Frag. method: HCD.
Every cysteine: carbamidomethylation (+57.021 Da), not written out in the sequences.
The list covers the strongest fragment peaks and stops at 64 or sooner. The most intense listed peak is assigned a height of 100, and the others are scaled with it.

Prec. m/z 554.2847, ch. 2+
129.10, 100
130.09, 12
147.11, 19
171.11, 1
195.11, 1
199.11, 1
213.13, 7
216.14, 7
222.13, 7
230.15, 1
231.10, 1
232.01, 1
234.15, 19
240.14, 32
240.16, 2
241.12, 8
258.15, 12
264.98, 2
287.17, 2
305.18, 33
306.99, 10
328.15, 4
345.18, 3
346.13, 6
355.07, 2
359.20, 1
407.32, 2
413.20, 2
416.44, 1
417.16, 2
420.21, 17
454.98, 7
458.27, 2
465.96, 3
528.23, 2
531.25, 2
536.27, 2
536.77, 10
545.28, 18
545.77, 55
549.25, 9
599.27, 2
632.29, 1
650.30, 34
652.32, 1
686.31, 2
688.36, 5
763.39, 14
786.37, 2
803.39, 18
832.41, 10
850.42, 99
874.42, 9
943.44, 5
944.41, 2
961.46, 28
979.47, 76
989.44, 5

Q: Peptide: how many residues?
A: Length: 10 residues.

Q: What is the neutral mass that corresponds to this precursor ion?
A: M = (m/z − 1.00728) × 2 = 1106.555 Da.

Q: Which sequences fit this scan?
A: KESLTEDASK
Match probability: 0.99

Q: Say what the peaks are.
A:
- y1, 147.11
- y2, 234.15
- y3, 305.18
- y4, 420.21
- y5, 549.25
- y6, 650.30
- y7, 763.39
- y8, 850.42
- y9, 979.47
- b2, 258.15
- b3, 345.18
- b4, 458.27
- b6, 688.36
- b7, 803.39
- b8, 874.42
- b9, 961.46
- y1-H2O, 129.10
- y1-NH3, 130.09
- y2-H2O, 216.14
- y3-H2O, 287.17
- y5-H2O, 531.25
- y6-H2O, 632.29
- y8-H2O, 832.41
- b2-H2O, 240.14
- b2-NH3, 241.12
- b3-NH3, 328.15
- b9-H2O, 943.44
- a2, 230.15
- p-H2O(2+), 545.28
- p-NH3(2+), 545.77
- int(TED), 346.13
- int(TEDA), 417.16

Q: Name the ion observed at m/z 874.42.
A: Ion: b8. m/z: 874.42. Corresponds to the first 8 residues (KESLTEDA), charge 1+.

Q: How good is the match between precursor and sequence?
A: Calculation gives m/z 554.2800, hence an error of +8.4 ppm.